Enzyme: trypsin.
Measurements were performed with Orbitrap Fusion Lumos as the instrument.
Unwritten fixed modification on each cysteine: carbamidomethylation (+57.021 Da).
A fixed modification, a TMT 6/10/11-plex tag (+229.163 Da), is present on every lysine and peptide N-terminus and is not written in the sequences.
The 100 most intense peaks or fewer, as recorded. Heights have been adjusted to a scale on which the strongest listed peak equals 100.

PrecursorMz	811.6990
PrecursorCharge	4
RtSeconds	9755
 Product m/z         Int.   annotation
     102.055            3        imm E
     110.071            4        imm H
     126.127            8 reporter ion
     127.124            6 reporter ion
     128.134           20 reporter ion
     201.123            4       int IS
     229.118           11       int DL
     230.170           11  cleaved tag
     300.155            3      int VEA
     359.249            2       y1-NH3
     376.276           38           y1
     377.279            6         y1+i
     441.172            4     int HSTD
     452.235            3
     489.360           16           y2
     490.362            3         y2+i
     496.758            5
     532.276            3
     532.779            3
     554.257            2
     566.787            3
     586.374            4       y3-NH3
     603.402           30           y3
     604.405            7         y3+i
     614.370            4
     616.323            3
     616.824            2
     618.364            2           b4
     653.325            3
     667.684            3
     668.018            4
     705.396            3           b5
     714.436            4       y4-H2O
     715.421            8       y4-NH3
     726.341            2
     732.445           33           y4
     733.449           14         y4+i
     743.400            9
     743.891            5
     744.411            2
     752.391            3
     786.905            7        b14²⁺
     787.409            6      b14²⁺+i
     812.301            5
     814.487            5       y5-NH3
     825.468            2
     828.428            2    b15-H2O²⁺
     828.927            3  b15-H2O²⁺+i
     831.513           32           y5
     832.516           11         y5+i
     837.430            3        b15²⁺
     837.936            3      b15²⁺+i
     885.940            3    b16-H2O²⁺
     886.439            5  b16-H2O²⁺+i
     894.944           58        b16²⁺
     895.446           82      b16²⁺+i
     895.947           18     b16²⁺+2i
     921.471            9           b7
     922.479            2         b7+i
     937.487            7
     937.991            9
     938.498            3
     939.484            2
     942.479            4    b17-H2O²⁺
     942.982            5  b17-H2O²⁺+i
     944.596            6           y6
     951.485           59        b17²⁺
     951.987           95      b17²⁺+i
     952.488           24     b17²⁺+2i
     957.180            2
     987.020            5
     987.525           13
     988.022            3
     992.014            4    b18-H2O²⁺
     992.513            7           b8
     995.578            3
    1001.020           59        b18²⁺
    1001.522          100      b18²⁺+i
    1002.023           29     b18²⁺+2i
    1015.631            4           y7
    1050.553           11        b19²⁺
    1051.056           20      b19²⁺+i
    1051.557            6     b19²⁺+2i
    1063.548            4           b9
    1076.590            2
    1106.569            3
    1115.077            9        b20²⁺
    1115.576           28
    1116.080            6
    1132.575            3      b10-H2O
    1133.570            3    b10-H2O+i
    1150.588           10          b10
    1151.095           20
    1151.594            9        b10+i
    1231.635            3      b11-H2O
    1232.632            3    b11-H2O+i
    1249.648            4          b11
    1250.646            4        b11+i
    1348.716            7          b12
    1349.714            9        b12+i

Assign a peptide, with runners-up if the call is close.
{"SISTSTDAASVVHSTDLVVEAIVENLK": "99%"}

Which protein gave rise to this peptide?
3-hydroxyacyl-CoA dehydrogenase (HADH, A0ABI7YAW0), residues 105 to 131.